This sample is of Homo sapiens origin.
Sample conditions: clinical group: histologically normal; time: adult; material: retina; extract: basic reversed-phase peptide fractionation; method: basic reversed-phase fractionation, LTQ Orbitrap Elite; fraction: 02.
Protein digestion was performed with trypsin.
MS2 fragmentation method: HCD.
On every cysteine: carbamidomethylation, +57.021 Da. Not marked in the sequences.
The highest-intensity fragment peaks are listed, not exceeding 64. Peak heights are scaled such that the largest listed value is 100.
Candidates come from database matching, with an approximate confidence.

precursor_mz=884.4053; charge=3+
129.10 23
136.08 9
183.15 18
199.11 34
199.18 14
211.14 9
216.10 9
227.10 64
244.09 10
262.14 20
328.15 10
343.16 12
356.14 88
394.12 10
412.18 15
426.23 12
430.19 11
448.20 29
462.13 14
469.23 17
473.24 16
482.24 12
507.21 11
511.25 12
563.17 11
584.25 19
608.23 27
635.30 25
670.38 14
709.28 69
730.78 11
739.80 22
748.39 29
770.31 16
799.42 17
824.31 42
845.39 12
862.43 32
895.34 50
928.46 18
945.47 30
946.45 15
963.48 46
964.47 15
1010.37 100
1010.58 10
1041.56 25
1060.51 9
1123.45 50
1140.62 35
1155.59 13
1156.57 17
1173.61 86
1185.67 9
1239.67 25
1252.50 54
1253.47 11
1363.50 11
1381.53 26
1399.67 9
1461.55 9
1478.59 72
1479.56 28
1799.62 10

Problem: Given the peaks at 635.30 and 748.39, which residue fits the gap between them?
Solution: The gap is 113.09, which matches leucine or isoleucine (L/I), residue mass 113.08.

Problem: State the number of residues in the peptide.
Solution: The peptide is 23 residues long.

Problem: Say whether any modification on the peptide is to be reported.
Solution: Yes, this peptide has deamidation on N17.

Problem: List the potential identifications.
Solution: KLDDYLNTPLPEEIDAN[Deamidated]TCGEDK
How sure: 99%

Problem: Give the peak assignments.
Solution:
- y1-18, 129.10
- immonium Y, 136.08
- int(PL-28), 183.15
- int(TP), 199.11
- int(PL), 211.14
- int(NT), 216.10
- int(PE), 227.10
- y2, 262.14
- int(PEE), 356.14
- int(DDY), 394.12
- int(LNTP), 426.23
- y4-18, 430.19
- y4, 448.20
- int(CGED), 462.13
- int(LPEE), 469.23
- b8-18^2, 473.24
- b8^2, 482.24
- int(LDDY), 507.21
- int(PEEID), 584.25
- y5, 608.23
- b5, 635.30
- y6, 709.28
- y13^2, 739.80
- b6, 748.39
- y7, 824.31
- b7-17, 845.39
- b7, 862.43
- y8, 895.34
- b8-18, 945.47
- b8-17, 946.45
- b8, 963.48
- y9, 1010.37
- y10, 1123.45
- b10-18, 1155.59
- b10, 1173.61
- y11, 1252.50
- y12, 1381.53
- y13-17, 1461.55
- y13, 1478.59

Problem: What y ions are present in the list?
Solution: y2, y4, y5, y6, y7, y8, y9, y10, y11, y12 and y13.

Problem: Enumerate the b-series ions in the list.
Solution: b5, b6, b7, b8 and b10.